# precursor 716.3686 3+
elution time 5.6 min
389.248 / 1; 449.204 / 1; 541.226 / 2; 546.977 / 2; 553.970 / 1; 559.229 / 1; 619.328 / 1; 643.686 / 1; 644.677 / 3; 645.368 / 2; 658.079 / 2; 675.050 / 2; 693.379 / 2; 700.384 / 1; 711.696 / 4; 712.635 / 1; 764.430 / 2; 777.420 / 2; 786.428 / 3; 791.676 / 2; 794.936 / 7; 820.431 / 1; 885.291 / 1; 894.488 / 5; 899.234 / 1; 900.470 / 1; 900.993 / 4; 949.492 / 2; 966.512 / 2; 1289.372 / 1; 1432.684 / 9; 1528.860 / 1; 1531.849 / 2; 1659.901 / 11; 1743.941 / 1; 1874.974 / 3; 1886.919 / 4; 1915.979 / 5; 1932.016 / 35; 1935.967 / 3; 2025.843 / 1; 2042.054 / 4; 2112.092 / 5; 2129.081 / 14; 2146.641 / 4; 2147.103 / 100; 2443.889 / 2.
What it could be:
* SQGSQAGGSQTLKRDKEKKN [90%]
Modified residues: none
Calculated mass: 2146.1091 Da
Mass error: -11.7 ppm
Backbone bonds with an ion: 6 of 19
Protein: Septin-6 (Septin6, Q9R1T4)
Protein's organism: Mus musculus
Residues whose order the peaks leave open: S1-Q2, G3-S4, G8-E17, K18-N20
Assigned peaks: 389.248 y3; 644.677 y18+++; 786.428 y14-NH3++; 794.936 y14++; 894.488 y16++; 966.512 y18++; 1531.849 y13; 1659.901 y15; 1932.016 y18; 2042.054 y19-H2O; 2147.103 p

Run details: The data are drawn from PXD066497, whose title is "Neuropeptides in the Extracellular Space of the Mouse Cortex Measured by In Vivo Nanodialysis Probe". Source organism: Mus musculus. Enzyme field: none; sample not digested. What were the spectra measured on? timsTOF Pro.